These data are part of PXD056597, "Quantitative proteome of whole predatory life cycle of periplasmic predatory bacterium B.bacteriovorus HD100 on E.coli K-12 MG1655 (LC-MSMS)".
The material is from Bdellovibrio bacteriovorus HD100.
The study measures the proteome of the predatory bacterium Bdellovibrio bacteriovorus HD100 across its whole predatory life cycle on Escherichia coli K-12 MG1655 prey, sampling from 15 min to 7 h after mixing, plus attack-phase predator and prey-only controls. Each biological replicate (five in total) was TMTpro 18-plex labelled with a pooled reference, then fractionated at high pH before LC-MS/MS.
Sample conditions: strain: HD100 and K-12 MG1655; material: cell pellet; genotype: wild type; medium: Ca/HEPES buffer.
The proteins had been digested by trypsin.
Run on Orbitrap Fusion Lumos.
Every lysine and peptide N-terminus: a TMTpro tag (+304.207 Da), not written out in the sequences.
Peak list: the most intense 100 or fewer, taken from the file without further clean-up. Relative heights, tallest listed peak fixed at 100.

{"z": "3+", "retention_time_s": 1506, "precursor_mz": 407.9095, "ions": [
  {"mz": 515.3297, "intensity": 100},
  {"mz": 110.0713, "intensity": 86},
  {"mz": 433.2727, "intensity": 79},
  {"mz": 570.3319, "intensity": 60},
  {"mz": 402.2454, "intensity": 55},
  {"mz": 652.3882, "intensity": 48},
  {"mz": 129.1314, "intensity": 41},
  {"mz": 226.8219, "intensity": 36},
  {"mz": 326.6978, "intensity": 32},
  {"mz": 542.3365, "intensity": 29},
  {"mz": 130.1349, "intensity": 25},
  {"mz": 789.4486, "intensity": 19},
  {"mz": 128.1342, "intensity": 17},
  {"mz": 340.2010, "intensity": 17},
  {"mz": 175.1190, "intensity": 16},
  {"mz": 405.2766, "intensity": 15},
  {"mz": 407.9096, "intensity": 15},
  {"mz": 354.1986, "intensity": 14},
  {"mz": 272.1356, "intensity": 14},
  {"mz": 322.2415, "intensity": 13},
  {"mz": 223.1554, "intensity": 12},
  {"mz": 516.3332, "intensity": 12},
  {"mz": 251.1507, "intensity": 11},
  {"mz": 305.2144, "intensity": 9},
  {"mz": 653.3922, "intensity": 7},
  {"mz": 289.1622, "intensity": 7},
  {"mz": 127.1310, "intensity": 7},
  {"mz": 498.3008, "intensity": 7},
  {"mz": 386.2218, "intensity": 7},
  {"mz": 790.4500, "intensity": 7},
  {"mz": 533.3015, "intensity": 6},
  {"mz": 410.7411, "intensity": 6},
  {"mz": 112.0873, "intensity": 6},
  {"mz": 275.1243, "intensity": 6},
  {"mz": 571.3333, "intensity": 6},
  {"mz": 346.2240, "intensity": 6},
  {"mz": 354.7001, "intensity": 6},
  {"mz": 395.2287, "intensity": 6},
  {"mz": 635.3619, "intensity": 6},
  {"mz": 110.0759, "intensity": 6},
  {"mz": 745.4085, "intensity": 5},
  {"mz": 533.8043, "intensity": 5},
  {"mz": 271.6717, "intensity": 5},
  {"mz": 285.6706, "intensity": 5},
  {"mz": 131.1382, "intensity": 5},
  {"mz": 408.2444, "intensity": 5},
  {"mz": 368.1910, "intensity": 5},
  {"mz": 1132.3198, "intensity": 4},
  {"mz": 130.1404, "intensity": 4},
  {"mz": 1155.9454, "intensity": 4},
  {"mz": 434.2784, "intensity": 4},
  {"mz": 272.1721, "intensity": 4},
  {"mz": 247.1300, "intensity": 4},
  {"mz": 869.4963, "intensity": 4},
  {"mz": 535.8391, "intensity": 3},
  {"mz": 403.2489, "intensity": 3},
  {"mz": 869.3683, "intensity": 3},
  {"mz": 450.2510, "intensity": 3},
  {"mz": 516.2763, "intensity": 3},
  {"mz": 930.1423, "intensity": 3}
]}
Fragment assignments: 110.07 = Imm-H, 112.09 = Imm-R-NH3, 127.13 = tag reporter, 128.13 = tag reporter, 129.13 = tag reporter, 130.13 = tag reporter, 130.14 = tag reporter, 131.14 = tag reporter, 175.12 = y1, 223.16 = internal-HL-CO, 247.13 = internal-HH-CO, 251.15 = internal-HL, 272.14 = y2-NH3, 275.12 = internal-HH, 285.67 = b2 2+, 289.16 = y2, 305.21 = tag ion, 326.70 = y5 2+, 354.20 = b3 2+, 354.70 = b3 2+ 13C, 395.23 = y6 2+, 402.25 = y3, 403.25 = y3 13C, 405.28 = a1, 407.91 = precursor 3+, 408.24 = precursor 3+ 13C, 410.74 = b4 2+, 433.27 = b1, 434.28 = b1 13C, 498.30 = y4-NH3, 515.33 = y4, 516.33 = y4 13C, 542.34 = a2, 570.33 = b2, 571.33 = b2 13C, 635.36 = y5-NH3, 652.39 = y5, 653.39 = y5 13C, 789.45 = y6, 790.45 = y6 13C
Peptide call: QHHLLNR
ID confidence: 99%
Formula: C47[13C]7H89N17[15N]2O13 | Mass error: +0.3 ppm | Backbone bonds with an ion: 6 of 6 | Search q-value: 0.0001 | Protein: Uncharacterized protein (Bd3261, Q6MIA5) | Measured neutral mass: 1220.707 Da | Stretches of unproven order: none